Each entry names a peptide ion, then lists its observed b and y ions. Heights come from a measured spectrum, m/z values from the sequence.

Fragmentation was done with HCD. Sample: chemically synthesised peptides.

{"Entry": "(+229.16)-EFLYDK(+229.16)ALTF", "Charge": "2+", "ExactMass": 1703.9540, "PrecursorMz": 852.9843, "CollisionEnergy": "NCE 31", "peak_mz": [1346.756, 1086.603, 923.540, 897.456, 808.513, 782.429, 770.445, 719.921, 663.379, 627.860, 619.365, 506.281, 359.213], "height": [14, 14, 14, 71, 57, 14, 57, 100, 57, 29, 29, 29, 29], "ion": ["y9+", "y7+", "y6+", "b5+", "y5+", "b4+", "b9++", "b8++", "b7++", "b6++", "b3+", "b2+", "b1+"]}

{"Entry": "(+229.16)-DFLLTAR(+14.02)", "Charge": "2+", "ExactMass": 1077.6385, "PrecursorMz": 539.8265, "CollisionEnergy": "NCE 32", "peak_mz": [890.518, 819.481, 734.456, 718.434, 605.350, 587.388, 492.266, 474.303, 361.219, 345.197, 260.172, 189.135], "height": [10, 14, 16, 18, 20, 6, 14, 8, 6, 40, 6, 100], "ion": ["b6+", "b5+", "y6+", "b4+", "b3+", "y5+", "b2+", "y4+", "y3+", "b1+", "y2+", "y1+"]}

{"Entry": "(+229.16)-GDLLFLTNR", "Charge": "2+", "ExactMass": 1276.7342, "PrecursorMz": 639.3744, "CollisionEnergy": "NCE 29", "peak_mz": [1103.630, 991.557, 989.587, 888.539, 876.530, 775.455, 763.446, 650.362, 628.387, 515.303, 503.294, 402.219, 390.210, 289.162, 287.192, 175.119], "height": [36, 12, 32, 61, 85, 79, 16, 25, 68, 19, 11, 100, 6, 5, 17, 74], "ion": ["b8+", "y8+", "b7+", "b6+", "y7+", "b5+", "y6+", "y5+", "b4+", "b3+", "y4+", "b2+", "y3+", "y2+", "b1+", "y1+"]}

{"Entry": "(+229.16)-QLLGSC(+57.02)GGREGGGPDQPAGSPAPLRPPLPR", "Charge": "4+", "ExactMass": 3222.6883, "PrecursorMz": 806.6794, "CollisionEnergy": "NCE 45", "peak_mz": [1257.743, 1056.010, 1033.542, 1012.495, 1002.524, 969.021, 899.939, 888.481, 835.910, 777.449, 729.870, 728.450, 713.420, 701.359, 664.893, 644.337, 641.418, 629.375, 600.864, 584.397, 579.816, 579.361, 557.348, 482.309, 473.303, 471.313, 368.235, 358.229, 290.184, 272.172, 175.119], "height": [5, 4, 4, 3, 7, 8, 20, 7, 100, 20, 42, 19, 31, 7, 5, 5, 27, 8, 4, 35, 8, 96, 16, 10, 8, 69, 5, 90, 3, 25, 51], "ion": ["y12+", "b20++", "y21++", "b19++", "b8+", "y20++", "b16++", "b6+", "b15++", "y15++", "b13++", "b5+", "y14++", "b12++", "y13++", "b10++", "b4+", "y12++", "y11++", "b3+", "b9++", "y5+", "y10++", "y4+", "y8++", "b2+", "y6++", "b1+", "y5++", "y2+", "y1+"]}

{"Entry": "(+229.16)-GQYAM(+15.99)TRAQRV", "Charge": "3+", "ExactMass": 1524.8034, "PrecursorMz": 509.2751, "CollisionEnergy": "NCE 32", "peak_mz": [649.351, 626.819, 578.314, 562.790, 556.287, 527.271, 473.283, 415.250, 402.246, 365.720, 315.196, 287.192, 274.187, 118.086], "height": [80, 31, 100, 6, 6, 17, 94, 87, 15, 24, 46, 6, 5, 7], "ion": ["b4+", "b9++", "b3+", "b8++", "y9++", "b7++", "y4+", "b2+", "y3+", "y6++", "y5++", "b1+", "y2+", "y1+"]}

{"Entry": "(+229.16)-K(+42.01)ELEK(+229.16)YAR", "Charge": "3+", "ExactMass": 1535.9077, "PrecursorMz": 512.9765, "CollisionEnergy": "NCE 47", "peak_mz": [1137.646, 1008.604, 895.520, 771.445, 766.477, 646.387, 642.402, 569.327, 564.855, 529.318, 504.806, 448.264, 409.219, 400.276, 383.742, 265.163, 246.156, 200.642, 175.119], "height": [4, 2, 3, 17, 3, 5, 15, 4, 21, 52, 6, 3, 10, 42, 10, 6, 15, 2, 100], "ion": ["y7+", "y6+", "y5+", "b4+", "y4+", "b6++", "b3+", "y7++", "b5++", "b2+", "y6++", "y5++", "y3+", "b1+", "y4++", "b2++", "y2+", "b1++", "y1+"]}

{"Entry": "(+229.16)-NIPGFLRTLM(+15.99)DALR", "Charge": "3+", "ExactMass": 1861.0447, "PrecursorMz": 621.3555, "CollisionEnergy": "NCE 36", "peak_mz": [871.524, 844.474, 835.434, 787.932, 758.440, 752.413, 703.385, 611.371, 514.316, 474.267, 457.297, 359.240, 344.213, 175.119], "height": [14, 7, 14, 21, 36, 50, 7, 36, 21, 7, 57, 100, 36, 71], "ion": ["b6+", "b13++", "y7+", "b12++", "b5+", "b11++", "y12++", "b4+", "b7++", "y4+", "b2+", "y3+", "b1+", "y1+"]}

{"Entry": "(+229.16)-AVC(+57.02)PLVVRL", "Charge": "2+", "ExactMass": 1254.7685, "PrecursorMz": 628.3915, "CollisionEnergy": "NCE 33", "peak_mz": [968.580, 955.576, 869.512, 856.507, 770.443, 696.477, 657.359, 562.844, 560.306, 486.340, 400.276, 387.271, 301.207, 288.203, 132.102], "height": [14, 31, 37, 31, 42, 36, 2, 100, 61, 3, 48, 8, 67, 9, 1], "ion": ["b7+", "y8+", "b6+", "y7+", "b5+", "y6+", "b4+", "b8++", "b3+", "y4+", "b2+", "y3+", "b1+", "y2+", "y1+"]}

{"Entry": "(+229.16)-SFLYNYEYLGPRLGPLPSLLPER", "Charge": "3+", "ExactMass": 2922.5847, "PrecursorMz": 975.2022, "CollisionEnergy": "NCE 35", "peak_mz": [1375.244, 1309.630, 1304.202, 1262.196, 1230.668, 1205.654, 1174.126, 1149.112, 1146.567, 1092.594, 1078.625, 1057.070, 1021.604, 1017.524, 889.520, 854.461, 811.467, 751.446, 740.418, 722.935, 577.355, 514.298, 464.271, 401.214, 317.202, 175.119], "height": [25, 25, 25, 25, 25, 38, 25, 25, 62, 25, 50, 12, 12, 25, 50, 62, 38, 25, 38, 12, 62, 12, 50, 38, 50, 100], "ion": ["b22++", "b8+", "y22++", "b20++", "y21++", "b19++", "y20++", "b18++", "b7+", "y19++", "y10+", "b16++", "y9+", "b6+", "y16++", "b5+", "y7+", "y14++", "b4+", "y13++", "b3+", "y4+", "b2+", "y3+", "b1+", "y1+"]}

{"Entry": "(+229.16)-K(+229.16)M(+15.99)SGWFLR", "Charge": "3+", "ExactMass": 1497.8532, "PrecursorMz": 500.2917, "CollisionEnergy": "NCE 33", "peak_mz": [765.404, 678.372, 662.878, 621.351, 606.336, 532.802, 439.762, 435.271, 411.251, 367.735, 294.218, 288.203, 175.119], "height": [9, 22, 25, 3, 58, 39, 11, 4, 4, 5, 18, 3, 100], "ion": ["y6+", "y5+", "b7++", "y4+", "b6++", "b5++", "b4++", "y3+", "b3++", "b2++", "b1++", "y2+", "y1+"]}